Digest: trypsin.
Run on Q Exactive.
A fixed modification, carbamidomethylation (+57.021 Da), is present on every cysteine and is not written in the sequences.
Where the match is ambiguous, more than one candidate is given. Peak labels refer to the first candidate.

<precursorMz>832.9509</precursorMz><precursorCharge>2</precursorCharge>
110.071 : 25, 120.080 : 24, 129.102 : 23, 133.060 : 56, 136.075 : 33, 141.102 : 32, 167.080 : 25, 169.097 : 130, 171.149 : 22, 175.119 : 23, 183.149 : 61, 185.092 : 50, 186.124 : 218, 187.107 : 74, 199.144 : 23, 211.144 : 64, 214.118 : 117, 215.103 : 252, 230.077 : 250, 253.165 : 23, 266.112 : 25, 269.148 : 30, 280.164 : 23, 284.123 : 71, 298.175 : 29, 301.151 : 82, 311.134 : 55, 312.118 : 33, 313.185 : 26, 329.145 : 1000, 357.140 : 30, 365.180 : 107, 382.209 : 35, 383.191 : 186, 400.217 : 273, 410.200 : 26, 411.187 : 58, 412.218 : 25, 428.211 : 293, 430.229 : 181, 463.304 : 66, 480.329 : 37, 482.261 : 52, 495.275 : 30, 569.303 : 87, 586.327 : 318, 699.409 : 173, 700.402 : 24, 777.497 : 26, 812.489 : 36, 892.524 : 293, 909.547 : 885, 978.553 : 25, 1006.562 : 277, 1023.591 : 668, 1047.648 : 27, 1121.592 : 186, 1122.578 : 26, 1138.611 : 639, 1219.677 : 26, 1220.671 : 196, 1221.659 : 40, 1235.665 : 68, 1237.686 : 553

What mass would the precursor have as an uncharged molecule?
The neutral mass is 1663.887 Da, from (m/z − 1.00728) × 2.

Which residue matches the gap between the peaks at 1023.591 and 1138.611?
Observed difference: 115.020. Matching residue: aspartate (D). Residue mass: 115.027.

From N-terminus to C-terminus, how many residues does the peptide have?
The peptide is 15 residues long.

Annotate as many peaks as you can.
329.145 b3; 909.547 y8; 1023.591 y9; 1138.611 y10; 1237.686 y11; 586.327 y5; 892.524 y8-NH3; 428.211 b4; 1006.562 y9-NH3; 400.217 a4; 215.103 b2; 230.077 int. DN; 186.124 int. NV-CO; 1220.671 y11-NH3; 1121.592 y10-NH3; 430.229 y4; 699.409 y6; 214.118 int. NV; 569.303 y5-NH3; 301.151 a3; 187.107 a2; 1235.665 b11; 211.144 int. PI; 183.149 int. PI-CO; 411.187 b4-NH3; 133.060 y1; 311.134 b3-H2O; 185.092 int. PS; 480.329 int. PILR; 812.489 y7; 312.118 b3-NH3; 298.175 int. PSL; 410.200 b4-H2O; 1219.677 y11-H2O; 313.185 int. NVV; 412.218 y4-H2O; 167.080 int. PS-H2O; 280.164 int. PSL-H2O; 199.144 int. VV; 171.149 int. VV-CO

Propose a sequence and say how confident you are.
#1 VDNVVDNPILRPSLN (99%)

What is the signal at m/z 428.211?
Identity of m/z 428.211: b4 - the first 4 residues (VDNV), charge 1+.

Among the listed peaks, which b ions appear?
b2, b3, b4 and b11.

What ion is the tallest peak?
m/z 329.145: b3, the first 3 residues (VDN), charge 1+.

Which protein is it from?
4-hydroxybutyryl-CoA dehydratase/vinylacetyl-CoA-Delta-isomerase (HMPREF9195_01869, A0AA87NQI7, Treponema medium), residues 27 to 41.